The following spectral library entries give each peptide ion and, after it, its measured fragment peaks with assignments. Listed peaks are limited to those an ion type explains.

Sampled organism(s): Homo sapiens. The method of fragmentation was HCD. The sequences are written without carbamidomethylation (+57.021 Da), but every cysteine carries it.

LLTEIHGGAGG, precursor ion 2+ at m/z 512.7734
(110.071,8) imm(H)
(133.061,8) y2
(195.088,4) internal HG
(199.180,93) a2
(227.175,27) b2
(231.097,3) internal TE
(251.150,5) internal IH
(318.142,4) y5
(323.147,5) internal HGGA
(328.223,4) b3
(380.194,2) internal EIH
(402.224,2) b8-H2O++
(437.740,3) b9-H2O++
(447.224,8) y10-H2O++
(455.198,38) y6
(481.239,15) internal TEIH
(503.768,12) prec-H2O++
(568.281,22) y7
(679.315,4) y8-H2O
(697.324,12) y8
(780.369,5) y9-H2O
(798.370,100) y9
(892.491,2) b9
(893.452,7) y10-H2O
(911.456,14) y10
ID confidence: firm